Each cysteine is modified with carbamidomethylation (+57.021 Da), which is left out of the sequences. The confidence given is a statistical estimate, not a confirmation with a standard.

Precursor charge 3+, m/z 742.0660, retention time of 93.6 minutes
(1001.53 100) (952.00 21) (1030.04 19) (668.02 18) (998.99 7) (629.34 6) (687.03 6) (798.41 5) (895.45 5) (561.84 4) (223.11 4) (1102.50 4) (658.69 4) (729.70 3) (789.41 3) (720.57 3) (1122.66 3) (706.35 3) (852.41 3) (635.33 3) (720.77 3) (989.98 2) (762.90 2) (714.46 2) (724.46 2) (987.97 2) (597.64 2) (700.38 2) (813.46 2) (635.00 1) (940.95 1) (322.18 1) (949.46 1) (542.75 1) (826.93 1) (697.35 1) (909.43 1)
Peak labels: 223.11 = y2 +GF, 322.18 = y3 +V, 629.34 = y6 +GHL, 700.38 = y7 +A, 813.46 = y8 +I, 1122.66 = y11 +PLV, 561.84 = y11^2, 1102.50 = b10, 706.35 = b13^2 +PLV, 762.90 = b14^2 +I, 798.41 = b15^2 +A, 826.93 = b16^2 +G, 895.45 = b17^2 +H, 952.00 = b18^2 +L, 1001.53 = b19^2 +V, 1030.04 = b20^2 +G, 542.75 = b10-H2O^2, 697.35 = b13-H2O^2, 789.41 = b15-H2O^2
Peptide: CHAGLTDFSIPLVIAGHLVGF
Certainty: good
Modified residues: only the fixed ones
Chemical formula: C103H158N26O27S
Calculated mass: 2223.1510 Da
Precursor error: +11.3 ppm
Residues the ladder does not order: C1-I10, P11-V13

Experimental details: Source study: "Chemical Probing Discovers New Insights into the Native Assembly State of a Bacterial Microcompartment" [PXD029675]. Organism: Salmonella enterica subsp. enterica serovar Typhimurium str. LT2. Sample conditions: strain: LT2; treatment: DSSO cross-linker. Digestion protease: trypsin. Instrument and fragmentation method: Orbitrap Fusion Lumos, CID.